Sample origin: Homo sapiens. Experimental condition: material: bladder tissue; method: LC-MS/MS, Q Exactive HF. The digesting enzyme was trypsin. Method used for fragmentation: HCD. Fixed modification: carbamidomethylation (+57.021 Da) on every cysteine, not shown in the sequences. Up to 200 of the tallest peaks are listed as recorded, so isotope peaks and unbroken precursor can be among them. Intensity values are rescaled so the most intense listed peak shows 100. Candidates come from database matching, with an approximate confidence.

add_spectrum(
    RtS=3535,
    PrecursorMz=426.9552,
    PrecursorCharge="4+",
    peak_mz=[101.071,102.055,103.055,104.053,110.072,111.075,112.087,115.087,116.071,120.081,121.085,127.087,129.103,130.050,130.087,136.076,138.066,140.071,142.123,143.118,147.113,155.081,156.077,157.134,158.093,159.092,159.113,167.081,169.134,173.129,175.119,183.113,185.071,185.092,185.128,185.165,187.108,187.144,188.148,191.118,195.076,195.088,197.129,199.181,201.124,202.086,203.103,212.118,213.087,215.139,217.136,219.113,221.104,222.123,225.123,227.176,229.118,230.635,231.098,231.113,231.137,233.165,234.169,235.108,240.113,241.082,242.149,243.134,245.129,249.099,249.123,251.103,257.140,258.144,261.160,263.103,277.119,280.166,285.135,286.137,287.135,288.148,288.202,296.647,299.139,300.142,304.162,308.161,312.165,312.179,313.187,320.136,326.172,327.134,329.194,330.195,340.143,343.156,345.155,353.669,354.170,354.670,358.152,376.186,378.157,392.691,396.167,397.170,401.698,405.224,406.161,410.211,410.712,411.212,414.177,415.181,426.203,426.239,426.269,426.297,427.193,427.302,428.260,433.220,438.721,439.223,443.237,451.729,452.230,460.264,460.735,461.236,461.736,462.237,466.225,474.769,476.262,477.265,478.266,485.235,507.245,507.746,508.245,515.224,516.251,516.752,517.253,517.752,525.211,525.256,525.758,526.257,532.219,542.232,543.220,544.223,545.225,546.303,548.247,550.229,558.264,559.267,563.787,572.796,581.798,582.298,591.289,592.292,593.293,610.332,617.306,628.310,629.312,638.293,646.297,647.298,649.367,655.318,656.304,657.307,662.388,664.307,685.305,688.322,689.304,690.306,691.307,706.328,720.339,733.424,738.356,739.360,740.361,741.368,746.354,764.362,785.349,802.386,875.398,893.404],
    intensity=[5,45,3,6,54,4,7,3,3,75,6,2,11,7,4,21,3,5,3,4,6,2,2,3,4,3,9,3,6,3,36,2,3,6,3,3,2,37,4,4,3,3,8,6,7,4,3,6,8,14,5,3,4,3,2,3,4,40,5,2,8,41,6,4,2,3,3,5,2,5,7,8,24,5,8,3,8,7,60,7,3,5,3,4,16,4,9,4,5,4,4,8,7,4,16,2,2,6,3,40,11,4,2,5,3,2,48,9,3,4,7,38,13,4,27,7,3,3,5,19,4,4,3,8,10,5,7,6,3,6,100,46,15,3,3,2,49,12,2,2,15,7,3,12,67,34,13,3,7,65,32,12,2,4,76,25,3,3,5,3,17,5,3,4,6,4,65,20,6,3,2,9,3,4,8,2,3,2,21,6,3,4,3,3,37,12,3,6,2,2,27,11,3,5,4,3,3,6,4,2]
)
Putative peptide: HFEELETIMDRER
Conf.: 99%
Other possibilities: none
Modifications: none | Elemental formula: C72H113N21O25S | Calculated mass: 1703.7937 Da | Precursor mass error: -1.2 ppm | Bonds covered: 12 of 12 | From protein: SWI/SNF complex subunit SMARCC2 (SMARCC2, Q8TAQ2) | Location: 905-917 | Organism: Homo sapiens | Precursor neutral mass: 1703.792 Da | Order taken from the database: none
Identified fragments: imm E 102.055 | imm M 104.053 | imm H 110.072 | imm H iso1 111.075 | imm R-NH3 112.087 | imm F 120.081 | imm F iso1 121.085 | y1-NH3 158.093 | y1 175.119 | int TI-CO 187.144 | int TI-CO iso1 188.148 | int TI-H2O 197.129 | int ET-CO 203.103 | int ET-H2O 213.087 | int TI 215.139 | y3-NH3^2 222.123 | int EL-H2O 225.123 | y3^2 230.635 | int ET 231.098 | y3^2 iso1 231.137 | int EL 243.134 | int FE-CO 249.123 | a2 257.140 | a2 iso1 258.144 | int FE 277.119 | b2 285.135 | b2 iso1 286.137 | y2-NH3 287.135 | y4^2 288.148 | y2 304.162 | y5-NH3^2 345.155 | y5^2 353.669 | y5^2 iso1 354.170 | y5^2 iso2 354.670 | y12^4 392.691 | b3-H2O 396.167 | b3-H2O iso1 397.170 | y6-NH3^2 401.698 | int FEE 406.161 | y6^2 410.211 | y6^2 iso1 410.712 | y6^2 iso2 411.212 | b3 414.177 | b3 iso1 415.181 | y3-NH3 443.237 | y7-H2O^2 451.729 | y7-H2O^2 iso1 452.230 | y3 460.264 | y7^2 460.735 | y7^2 iso1 461.236 | y7^2 iso2 461.736 | y7^2 iso3 462.237 | a4 515.224 | y8-H2O^2 516.251 | y8-H2O^2 iso1 516.752 | y8-H2O^2 iso2 517.253 | y8-H2O^2 iso3 517.752 | b4-H2O 525.211 | y8^2 525.256 | y8^2 iso1 525.758 | y8^2 iso2 526.257 | int MDRE 532.219 | b4 543.220 | b4 iso1 544.223 | b4 iso2 545.225 | y4-NH3 558.264 | y4-NH3 iso1 559.267 | y9-H2O^2 572.796 | y9^2 581.798 | y9^2 iso1 582.298 | a5 628.310 | a5 iso1 629.312 | b5-H2O 638.293 | b5 656.304 | b5 iso1 657.307 | y5-H2O 688.322 | y5-NH3 689.304 | y5-NH3 iso1 690.306 | y5-NH3 iso2 691.307 | y5 706.328 | b6 785.349 | y6-NH3 802.386